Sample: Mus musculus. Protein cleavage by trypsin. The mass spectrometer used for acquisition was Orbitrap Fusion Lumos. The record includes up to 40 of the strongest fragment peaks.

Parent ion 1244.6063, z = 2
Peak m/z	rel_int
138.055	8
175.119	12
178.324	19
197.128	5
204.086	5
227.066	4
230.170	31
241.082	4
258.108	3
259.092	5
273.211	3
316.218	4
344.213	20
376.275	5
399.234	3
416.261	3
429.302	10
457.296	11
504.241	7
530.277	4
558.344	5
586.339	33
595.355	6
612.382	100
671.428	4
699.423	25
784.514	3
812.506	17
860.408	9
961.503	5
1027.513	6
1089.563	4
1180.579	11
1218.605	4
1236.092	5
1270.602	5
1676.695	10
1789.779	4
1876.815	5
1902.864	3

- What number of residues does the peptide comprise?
  Residues: 19.

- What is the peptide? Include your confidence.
  [TMT6plex]-NIELIC[Methylthio]QENEGENDPVLQR [0.99]

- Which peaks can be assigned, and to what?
  175.119,y1+
197.128,int PV
230.170,intact tag
258.108,int QE
316.218,a1+
344.213,b1+
399.234,y3-NH3+
416.261,y3+
429.302,a2+
457.296,b2+
558.344,a3+
586.339,b3+
595.355,y5-NH3+
612.382,y5+
671.428,a4+
699.423,b4+
784.514,a5+
812.506,b5+
961.503,b6+
1027.513,y9+
1089.563,b7+
1218.605,b8+
1236.092,precursor-NH3++
1270.602,y11+
1676.695,y14+
1789.779,y15+
1876.815,b14+
1902.864,y16+

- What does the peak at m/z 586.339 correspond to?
  That's b3+ at m/z 586.339, in other words the first 3 residues (NIE), charge 1+.

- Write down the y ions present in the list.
  y1, y3, y5, y9, y11, y14, y15 and y16.

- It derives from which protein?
  Microtubule-associated protein RP/EB family member 1 (Mapre1, Q61166), residues 223 to 241.

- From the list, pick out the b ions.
  b1, b2, b3, b4, b5, b6, b7, b8 and b14.